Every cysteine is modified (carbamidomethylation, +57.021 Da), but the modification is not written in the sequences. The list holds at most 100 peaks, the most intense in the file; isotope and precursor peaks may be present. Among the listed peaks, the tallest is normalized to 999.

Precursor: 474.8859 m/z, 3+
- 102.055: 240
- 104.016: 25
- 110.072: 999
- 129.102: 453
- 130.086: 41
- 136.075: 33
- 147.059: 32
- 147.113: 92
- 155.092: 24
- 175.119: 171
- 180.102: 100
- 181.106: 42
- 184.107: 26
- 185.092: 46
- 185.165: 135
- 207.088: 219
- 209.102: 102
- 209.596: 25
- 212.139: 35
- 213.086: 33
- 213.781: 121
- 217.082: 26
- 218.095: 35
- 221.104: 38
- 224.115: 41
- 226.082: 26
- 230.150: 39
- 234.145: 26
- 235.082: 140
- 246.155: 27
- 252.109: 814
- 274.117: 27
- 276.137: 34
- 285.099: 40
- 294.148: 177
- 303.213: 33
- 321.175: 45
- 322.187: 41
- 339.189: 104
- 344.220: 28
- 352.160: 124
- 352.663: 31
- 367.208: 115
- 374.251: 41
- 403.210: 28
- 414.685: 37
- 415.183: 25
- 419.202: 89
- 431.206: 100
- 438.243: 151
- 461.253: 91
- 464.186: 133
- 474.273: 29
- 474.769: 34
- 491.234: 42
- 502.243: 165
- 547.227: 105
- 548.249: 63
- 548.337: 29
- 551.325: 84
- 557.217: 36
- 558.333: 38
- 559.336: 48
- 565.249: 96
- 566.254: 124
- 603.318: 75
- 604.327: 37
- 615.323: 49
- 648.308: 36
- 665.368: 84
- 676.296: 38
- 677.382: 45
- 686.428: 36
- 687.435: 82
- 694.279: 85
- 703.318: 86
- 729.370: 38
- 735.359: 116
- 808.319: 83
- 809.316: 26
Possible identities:
* HNPDTENLAHM(ox)K, 0.99
Modified residues: oxidation on M11
Formula: C58H91N19O21S
Calculated mass: 1421.6358 Da
Precursor error: +0.1 ppm
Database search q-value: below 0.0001
Protein: Endoplasmic reticulum transmembrane protein (DPMN_005092, A0A9D4MSU0)
Residues: 84-95
Organism: Dreissena polymorpha
Order not fixed by the main ion series: H1-N2, P3-D4, T5-E6
Peaks accounted for:
mz,ion
102.055,immonium E
110.072,immonium H
129.102,y1-H2O
130.086,y1-NH3
147.113,y1
181.106,int AH-CO
185.092,int PD-CO
209.102,int AH
213.086,int PD
217.082,int DT
224.115,a2
230.150,y2-CH4SO
235.082,b2-NH3
252.109,b2
274.117,b5-H2O^2
276.137,y2-H2O
285.099,int HM(ox)
294.148,y2
322.187,int LAH
367.208,y3-CH4SO
431.206,y3
438.243,y4-CH4SO
464.186,b4
502.243,y4
547.227,b5-H2O
551.325,y5-CH4SO
557.217,int PDTEN
565.249,b10^2
615.323,y5
665.368,y6-CH4SO
694.279,b6
729.370,y6
808.319,b7
809.316,b7 iso1
Probably mixed in: RFDEQAANDKAR, charge 3, m/z 474.24; its peaks: y1 175.119, y2 246.155, y3 374.251, b3 419.202, b4 548.249, y5 603.318

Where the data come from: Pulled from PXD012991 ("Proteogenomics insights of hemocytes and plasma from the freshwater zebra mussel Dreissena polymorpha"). Organism(s): Dreissena polymorpha. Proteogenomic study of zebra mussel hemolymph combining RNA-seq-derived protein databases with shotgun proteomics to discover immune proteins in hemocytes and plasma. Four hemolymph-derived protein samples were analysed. Digestion was done with trypsin. The data come from Q Exactive.